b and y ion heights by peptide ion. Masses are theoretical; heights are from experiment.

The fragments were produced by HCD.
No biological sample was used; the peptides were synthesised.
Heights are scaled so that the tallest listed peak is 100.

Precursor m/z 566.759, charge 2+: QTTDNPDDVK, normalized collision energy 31
(147.113;38)(y(1)) (230.114;12)(b(2)) (246.181;67)(y(2)) (361.208;15)(y(3)) (573.288;100)(y(5)) (687.331;38)(y(6))
(802.358;27)(y(7)) (903.405;53)(y(8)) (1004.453;19)(y(9))

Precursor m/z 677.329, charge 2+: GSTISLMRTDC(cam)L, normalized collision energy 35
(132.102;4)(y(1)) (145.061;2)(b(2)) (246.108;5)(b(3)) (292.133;10)(y(2)) (359.193;1)(b(4)) (407.159;1)(y(3))
(446.225;1)(b(5)) (664.308;13)(y(5)) (795.349;32)(y(6)) (846.450;3)(b(8)) (908.433;26)(y(7)) (947.498;2)(b(9))
(995.465;100)(y(8)) (1062.525;6)(b(10)) (1108.549;12)(y(9)) (1209.597;2)(y(10))

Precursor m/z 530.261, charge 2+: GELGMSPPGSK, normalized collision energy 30
(147.113;5)(y(1)) (187.071;42)(b(2)) (234.145;1)(y(2)) (286.656;1)(y(6)^2) (291.166;3)(y(3)) (300.155;10)(b(3))
(352.176;4)(y(7)^2) (357.177;12)(b(4)) (388.219;12)(y(4)) (437.229;10)(y(9)^2) (485.272;71)(y(5)) (488.217;2)(b(5))
(572.304;60)(y(6)) (575.249;1)(b(6)) (703.344;25)(y(7)) (760.366;100)(y(8)) (873.450;24)(y(9))

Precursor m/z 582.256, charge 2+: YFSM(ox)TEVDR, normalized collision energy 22
(175.119;4)(y(1)) (290.146;4)(y(2)) (311.139;38)(b(2)) (383.674;1)(y(6)^2) (389.214;5)(y(3)) (398.171;6)(b(3))
(427.190;21)(y(7)^2) (500.724;13)(y(8)^2) (518.257;6)(y(4)) (545.206;3)(b(4)) (619.305;15)(y(5)) (646.254;1)(b(5))
(766.340;10)(y(6)) (775.297;1)(b(6)) (853.372;100)(y(7)) (874.365;1)(b(7)) (989.392;1)(b(8)) (1000.440;8)(y(8))

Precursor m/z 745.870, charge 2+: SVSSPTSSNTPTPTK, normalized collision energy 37
(147.113;12)(y(1)) (187.108;100)(b(2)) (248.160;11)(y(2)) (274.140;20)(b(3)) (345.213;87)(y(3)) (361.172;2)(b(4))
(446.261;8)(y(4)) (458.225;1)(b(5)) (517.262;1)(y(10)^2) (543.314;68)(y(5)) (559.272;1)(b(6)) (565.788;39)(y(11)^2)
(609.304;3)(y(12)^2) (644.361;19)(y(6)) (758.404;14)(y(7)) (845.436;23)(y(8)) (932.468;52)(y(9)) (1033.516;40)(y(10))
(1130.569;76)(y(11)) (1217.601;12)(y(12)) (1304.633;25)(y(13))

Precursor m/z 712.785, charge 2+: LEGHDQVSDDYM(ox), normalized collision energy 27
(166.053;100)(y(1)) (243.134;5)(b(2)) (329.117;45)(y(2)) (437.214;7)(b(4)) (444.144;8)(y(3)) (491.217;2)(b(9)^2)
(548.731;15)(b(10)^2) (552.241;10)(b(5)) (559.170;4)(y(4)) (646.202;12)(y(5)) (680.300;19)(b(6)) (745.271;3)(y(6))
(779.368;42)(b(7)) (866.400;9)(b(8)) (981.427;13)(b(9)) (1096.454;55)(b(10)) (1182.437;5)(y(10)) (1259.517;50)(b(11))

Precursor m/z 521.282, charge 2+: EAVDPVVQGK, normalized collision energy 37
(147.113;72)(y(1)) (201.087;63)(b(2)) (204.134;35)(y(2)) (314.195;42)(y(6)^2) (332.193;51)(y(3)) (431.261;48)(y(4))
(530.330;22)(y(5)) (627.382;100)(y(6)) (742.409;40)(y(7)) (841.478;13)(y(8))

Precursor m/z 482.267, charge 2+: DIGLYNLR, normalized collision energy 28
(175.119;2)(y(1)) (229.118;17)(b(2)) (283.158;1)(y(4)^2) (286.140;17)(b(3)) (288.203;1)(y(2)) (339.700;1)(y(5)^2)
(368.211;1)(y(6)^2) (399.224;2)(b(4)) (402.246;6)(y(3)) (424.753;1)(y(7)^2) (562.287;1)(b(5)) (565.309;36)(y(4))
(678.393;8)(y(5)) (735.415;100)(y(6))

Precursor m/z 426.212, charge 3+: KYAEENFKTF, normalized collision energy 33
(166.086;100)(y(1)) (267.134;21)(y(2)) (292.166;15)(b(2)) (363.203;35)(b(3)) (395.229;31)(y(3)) (492.245;26)(b(4))
(542.297;14)(y(4)) (621.288;14)(b(5)) (656.340;9)(y(5))

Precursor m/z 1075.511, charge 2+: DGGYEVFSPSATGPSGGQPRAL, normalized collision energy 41
(173.056;21)(b(2)) (230.077;85)(b(3)) (359.240;5)(y(3)) (393.140;49)(b(4)) (456.293;71)(y(4)) (522.183;45)(b(5))
(584.352;9)(y(5)) (621.251;7)(b(6)) (641.373;9)(y(6)) (698.394;23)(y(7)) (785.426;6)(y(8)) (882.479;35)(y(9))
(939.501;64)(y(10)) (1040.548;41)(y(11)) (1111.585;19)(y(12)) (1198.617;17)(y(13)) (1295.670;100)(y(14)) (1382.702;40)(y(15))
(1529.771;11)(y(16))

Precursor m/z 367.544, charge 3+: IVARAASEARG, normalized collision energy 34
(213.160;3)(b(2)) (232.140;1)(y(2)) (303.178;32)(y(3)) (409.217;3)(y(8)^2) (432.220;3)(y(4)) (440.298;1)(b(4))
(444.736;77)(y(9)^2) (494.270;100)(y(10)^2) (519.252;9)(y(5)) (590.289;11)(y(6)) (661.326;25)(y(7))

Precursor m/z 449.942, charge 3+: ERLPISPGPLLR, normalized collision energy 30
(175.119;12)(y(1)) (200.121;2)(b(3)^2) (248.648;8)(b(4)^2) (249.674;27)(y(4)^2) (278.184;3)(y(5)^2) (286.151;8)(b(2))
(288.203;6)(y(2)) (326.711;86)(y(6)^2) (348.706;8)(b(6)^2) (370.227;10)(y(7)^2) (399.235;55)(b(3)) (401.287;7)(y(3))
(496.288;5)(b(4)) (498.340;44)(y(4)) (555.361;79)(y(5)) (609.372;59)(b(5)) (652.414;100)(y(6)) (696.404;46)(b(6))
(739.446;25)(y(7)) (850.478;4)(b(8))

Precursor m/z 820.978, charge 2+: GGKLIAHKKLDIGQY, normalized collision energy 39
(115.050;3)(b(2)) (182.081;12)(y(1)) (243.145;38)(b(3)) (310.140;4)(y(2)) (339.208;7)(b(7)^2) (356.229;100)(b(4))
(367.161;3)(y(3)) (467.303;5)(b(9)^2) (469.313;16)(b(5)) (523.845;2)(b(10)^2) (540.350;9)(b(6)) (581.359;7)(b(11)^2)
(637.901;3)(b(12)^2) (666.411;1)(b(13)^2) (677.409;15)(b(7)) (730.441;1)(b(14)^2) (792.467;3)(y(14)^2) (805.504;7)(b(8))
(836.451;5)(y(7)) (933.599;2)(b(9)) (964.546;4)(y(8)) (1046.683;2)(b(10)) (1101.605;3)(y(9)) (1161.710;4)(b(11))
(1172.642;3)(y(10)) (1274.794;1)(b(12)) (1285.726;2)(y(11)) (1331.816;1)(b(13)) (1398.810;1)(y(12))

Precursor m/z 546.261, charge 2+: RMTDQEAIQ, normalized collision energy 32
(147.076;96)(y(1)) (260.160;20)(y(2)) (288.149;3)(b(2)) (316.645;3)(b(5)^2) (381.166;9)(b(6)^2) (389.197;4)(b(3))
(504.223;20)(b(4)) (632.282;16)(b(5)) (761.325;63)(b(6)) (804.373;29)(y(7)) (832.362;100)(b(7)) (945.446;47)(b(8))